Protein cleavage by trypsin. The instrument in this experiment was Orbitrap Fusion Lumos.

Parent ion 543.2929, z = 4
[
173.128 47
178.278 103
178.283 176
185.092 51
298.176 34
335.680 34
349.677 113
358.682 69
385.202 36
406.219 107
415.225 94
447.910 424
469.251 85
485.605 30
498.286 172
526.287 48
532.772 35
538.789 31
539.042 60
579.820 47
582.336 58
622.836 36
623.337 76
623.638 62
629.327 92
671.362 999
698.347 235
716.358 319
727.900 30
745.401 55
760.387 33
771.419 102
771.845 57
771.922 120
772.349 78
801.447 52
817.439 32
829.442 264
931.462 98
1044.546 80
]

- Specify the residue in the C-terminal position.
  Lysine, symbol K.

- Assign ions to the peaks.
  {"671.362": "y12++", "447.910": "y12+++", "716.358": "b6", "829.442": "b7", "698.347": "b6-H2O", "498.286": "b4", "771.922": "y14++ isotope", "349.677": "b6-H2O++", "406.219": "b7-H2O++", "771.419": "y14++", "931.462": "y8", "415.225": "b7++", "629.327": "b5", "469.251": "y4", "1044.546": "y9", "358.682": "b6++", "539.042": "p-NH3++++", "582.336": "y5", "745.401": "y6", "801.447": "a7", "185.092": "int(PS)", "526.287": "int(PSILD)", "622.836": "y11++", "385.202": "b3", "298.176": "int(SLP)", "538.789": "p-H2O++++", "485.605": "y13+++", "727.900": "y13++"}

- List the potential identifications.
  RPMLMSLPSILDAYIGHQK (0.99)

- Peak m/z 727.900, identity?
  That's y13++ at m/z 727.900, in other words the last 13 residues (LPSILDAYIGHQK), charge 2+.

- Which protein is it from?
  DNA topoisomerase 4 subunit A (parC, Q45066), residues 339 to 357.